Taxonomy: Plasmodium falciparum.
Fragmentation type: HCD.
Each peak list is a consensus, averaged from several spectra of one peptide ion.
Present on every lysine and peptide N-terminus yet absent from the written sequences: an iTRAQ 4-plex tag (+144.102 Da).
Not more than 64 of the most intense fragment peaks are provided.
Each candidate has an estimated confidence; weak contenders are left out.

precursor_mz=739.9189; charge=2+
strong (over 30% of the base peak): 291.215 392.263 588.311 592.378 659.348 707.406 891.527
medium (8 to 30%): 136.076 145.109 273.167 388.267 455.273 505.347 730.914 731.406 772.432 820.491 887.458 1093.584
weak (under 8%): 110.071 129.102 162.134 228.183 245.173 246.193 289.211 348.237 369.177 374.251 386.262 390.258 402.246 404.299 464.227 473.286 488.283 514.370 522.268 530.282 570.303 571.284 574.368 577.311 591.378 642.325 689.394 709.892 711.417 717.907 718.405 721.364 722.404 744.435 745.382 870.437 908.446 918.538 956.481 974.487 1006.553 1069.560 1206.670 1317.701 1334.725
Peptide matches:
1. QLSDAIDSITK [very high, 99%]
Calculated monoisotopic mass: 1477.8232 Da | Share of listed intensity explained: 82% | Backbone bonds with an ion: 10 of 10
Peak identities:
* 145.109 = cleaved tag
* 245.173 = a1
* 273.167 = b1
* 291.215 = y1
* 374.251 = y2-H2O
* 392.263 = y2
* 455.273 = b3-H2O
* 473.286 = b3
* 505.347 = y3
* 570.303 = b4-H2O
* 571.284 = b4-NH3
* 574.368 = y4-H2O
* 588.311 = b4
* 592.378 = y4
* 642.325 = b5-NH3
* 659.348 = b5
* 689.394 = y5-H2O
* 707.406 = y5
* 730.914 = precursor-H2O++
* 731.406 = precursor-NH3++
* 744.435 = a6
* 772.432 = b6
* 820.491 = y6
* 870.437 = b7-NH3
* 887.458 = b7
* 891.527 = y7
* 956.481 = b8-H2O
* 974.487 = b8
* 1006.553 = y8
* 1069.560 = b9-H2O
* 1093.584 = y9
* 1206.670 = y10